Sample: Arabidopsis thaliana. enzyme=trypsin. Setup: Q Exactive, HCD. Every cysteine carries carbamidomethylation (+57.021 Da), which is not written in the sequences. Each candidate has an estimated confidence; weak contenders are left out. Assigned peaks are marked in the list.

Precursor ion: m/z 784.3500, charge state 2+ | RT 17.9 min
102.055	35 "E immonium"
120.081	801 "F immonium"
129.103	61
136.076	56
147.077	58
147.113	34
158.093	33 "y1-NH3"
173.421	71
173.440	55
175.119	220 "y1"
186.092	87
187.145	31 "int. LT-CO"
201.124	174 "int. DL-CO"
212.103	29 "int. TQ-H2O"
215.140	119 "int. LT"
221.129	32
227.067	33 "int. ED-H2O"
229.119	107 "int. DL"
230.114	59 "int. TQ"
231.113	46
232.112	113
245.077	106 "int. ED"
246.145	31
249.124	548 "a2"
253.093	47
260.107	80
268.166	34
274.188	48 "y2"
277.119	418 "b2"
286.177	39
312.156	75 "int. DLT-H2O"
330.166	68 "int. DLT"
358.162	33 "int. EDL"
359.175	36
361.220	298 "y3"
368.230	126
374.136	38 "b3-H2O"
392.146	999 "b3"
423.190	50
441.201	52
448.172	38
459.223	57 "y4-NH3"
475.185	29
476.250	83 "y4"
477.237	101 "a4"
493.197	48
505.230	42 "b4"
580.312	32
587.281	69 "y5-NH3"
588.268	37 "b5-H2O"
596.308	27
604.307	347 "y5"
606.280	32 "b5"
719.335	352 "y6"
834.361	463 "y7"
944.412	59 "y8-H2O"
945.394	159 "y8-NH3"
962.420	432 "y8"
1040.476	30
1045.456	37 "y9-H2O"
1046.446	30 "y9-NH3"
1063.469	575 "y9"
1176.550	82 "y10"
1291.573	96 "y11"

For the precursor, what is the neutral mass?
1566.685 Da, where the mass equals 2 times (m/z − 1.00728).

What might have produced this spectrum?
FEDLTQDDQDSVR, probability 0.99

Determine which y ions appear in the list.
y1, y2, y3, y4, y5, y6, y7, y8, y9, y10 and y11.